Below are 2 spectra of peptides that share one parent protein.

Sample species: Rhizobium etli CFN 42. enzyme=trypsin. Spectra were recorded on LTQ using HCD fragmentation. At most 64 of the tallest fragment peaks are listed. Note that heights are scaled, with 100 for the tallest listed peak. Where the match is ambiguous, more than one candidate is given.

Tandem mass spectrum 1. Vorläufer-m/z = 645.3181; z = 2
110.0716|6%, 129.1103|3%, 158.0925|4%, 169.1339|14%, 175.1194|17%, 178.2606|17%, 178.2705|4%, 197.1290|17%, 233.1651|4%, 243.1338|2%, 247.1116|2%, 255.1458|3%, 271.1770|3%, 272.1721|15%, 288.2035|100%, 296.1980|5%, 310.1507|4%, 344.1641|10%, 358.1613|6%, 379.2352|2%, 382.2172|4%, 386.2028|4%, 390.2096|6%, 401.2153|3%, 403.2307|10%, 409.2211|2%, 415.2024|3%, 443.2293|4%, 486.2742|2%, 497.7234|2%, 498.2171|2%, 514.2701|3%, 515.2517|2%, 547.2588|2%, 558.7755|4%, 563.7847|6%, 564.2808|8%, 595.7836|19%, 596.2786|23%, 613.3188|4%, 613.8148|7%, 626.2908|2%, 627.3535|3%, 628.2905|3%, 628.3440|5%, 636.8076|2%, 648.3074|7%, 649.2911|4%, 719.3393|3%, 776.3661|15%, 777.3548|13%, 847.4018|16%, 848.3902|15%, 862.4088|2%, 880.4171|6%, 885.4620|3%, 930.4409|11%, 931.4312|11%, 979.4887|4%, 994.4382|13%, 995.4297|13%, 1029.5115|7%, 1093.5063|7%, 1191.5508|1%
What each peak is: 158.0925 y1-NH3; 169.1339 a2; 175.1194 y1; 197.1290 b2; 296.1980 b3; 344.1641 internal-PVM(+15.99); 379.2352 b4-CH4SO; 390.2096 y3; 415.2024 y9-H2O^2+; 443.2293 b4; 486.2742 a5; 497.7234 y10^2+; 514.2701 b5; 547.2588 y11^2+; 563.7847 y12-CH4SO^2+; 595.7836 y12^2+; 613.3188 parent-CH4SO^2+; 636.8076 parent-NH3^2+; 648.3074 y6; 719.3393 y7; 776.3661 y8; 847.4018 y9; 930.4409 y10-CH4SO; 994.4382 y10; 1029.5115 y11-CH4SO; 1093.5063 y11
Peptide call: VPVM(+15.99)AGAGSNNTR
Conf.: confident

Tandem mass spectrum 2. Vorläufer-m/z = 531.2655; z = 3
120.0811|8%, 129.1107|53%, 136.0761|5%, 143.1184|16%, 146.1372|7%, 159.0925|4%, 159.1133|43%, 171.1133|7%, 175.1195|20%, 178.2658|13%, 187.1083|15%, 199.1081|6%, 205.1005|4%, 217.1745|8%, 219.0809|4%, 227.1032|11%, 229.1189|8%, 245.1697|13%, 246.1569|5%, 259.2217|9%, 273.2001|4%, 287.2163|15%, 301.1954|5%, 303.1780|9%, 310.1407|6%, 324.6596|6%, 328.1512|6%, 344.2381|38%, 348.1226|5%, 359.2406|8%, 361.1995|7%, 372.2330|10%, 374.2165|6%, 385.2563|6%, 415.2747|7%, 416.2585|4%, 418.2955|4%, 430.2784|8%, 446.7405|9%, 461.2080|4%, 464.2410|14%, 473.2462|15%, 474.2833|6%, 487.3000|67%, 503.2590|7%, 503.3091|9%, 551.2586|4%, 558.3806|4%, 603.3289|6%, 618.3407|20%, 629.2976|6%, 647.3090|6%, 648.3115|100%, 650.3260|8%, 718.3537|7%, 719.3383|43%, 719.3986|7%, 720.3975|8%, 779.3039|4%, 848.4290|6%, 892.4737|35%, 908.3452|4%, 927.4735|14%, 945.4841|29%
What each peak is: 159.1133 a2; 175.1195 y1; 187.1083 b2; 246.1569 y2; 310.1407 internal-TPE-H2O; 328.1512 internal-TPE; 348.1226 internal-DMT; 359.2406 y3; 430.2784 y4; 461.2080 internal-IDMT; 464.2410 y9-H2O^2+; 473.2462 y9^2+; 487.3000 y5; 618.3407 y6; 629.2976 b6-H2O; 647.3090 b6; 848.4290 y8; 927.4735 y9-H2O; 945.4841 y9
Peptide call: SVIDMTPETMGALAR
Conf.: confident

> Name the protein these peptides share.
4-hydroxy-tetrahydrodipicolinate synthase (dapAch2, Q2KAF2).

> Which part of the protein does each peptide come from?
VPVMAGAGSNNTR (71-83), SVIDMTPETMGALAR (139-153).

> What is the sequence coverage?
Coverage = 28/294 residues = 10%.